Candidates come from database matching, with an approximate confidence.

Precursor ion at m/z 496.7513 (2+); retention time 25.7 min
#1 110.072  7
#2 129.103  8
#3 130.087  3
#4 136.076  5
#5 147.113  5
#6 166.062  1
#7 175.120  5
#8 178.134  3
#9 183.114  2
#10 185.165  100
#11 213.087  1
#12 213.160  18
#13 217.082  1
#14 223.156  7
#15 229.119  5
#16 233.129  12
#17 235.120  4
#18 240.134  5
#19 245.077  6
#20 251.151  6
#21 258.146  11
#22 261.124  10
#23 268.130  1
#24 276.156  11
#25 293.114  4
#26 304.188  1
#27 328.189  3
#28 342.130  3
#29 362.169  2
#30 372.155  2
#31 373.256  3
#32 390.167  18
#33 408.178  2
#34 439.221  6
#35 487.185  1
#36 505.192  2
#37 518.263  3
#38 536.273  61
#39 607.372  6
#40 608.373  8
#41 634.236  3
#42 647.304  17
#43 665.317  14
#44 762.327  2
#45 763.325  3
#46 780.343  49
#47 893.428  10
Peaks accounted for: y1 +K = 147.113 | y2 +E = 276.156 | y3 +Y = 439.221 | y4 +P = 536.273 | y5 +E = 665.317 | y6 +D = 780.343 | y7 +L = 893.428 | b2 +VL = 213.160 | b3 +D = 328.189 | y1-H2O = 129.103 | y1-NH3 = 130.087 | y2-H2O = 258.146 | y4-H2O = 518.263 | y5-H2O = 647.304 | y6-H2O = 762.327 | a2 = 185.165 | int(DE-CO) = 217.082 | int(LD) = 229.119 | int(PY-CO) = 233.129 | int(DE) = 245.077 | int(PY) = 261.124 | int(YE) = 293.114 | int(DEP) = 342.130 | int(EPY-H2O) = 372.155 | int(EPY) = 390.167 | int(DEPY) = 505.192 | immonium Y = 136.076
Assignment: VLDEPYEK [confident]
PTMs: none | Molecular formula: C45H69N9O16 | Precursor error: +1.8 ppm | Matched intensity: 84% | Bond coverage: 7 of 7 | Neutral mass: 991.488 Da

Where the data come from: Biological source: Homo sapiens. How were the ions fragmented? By HCD.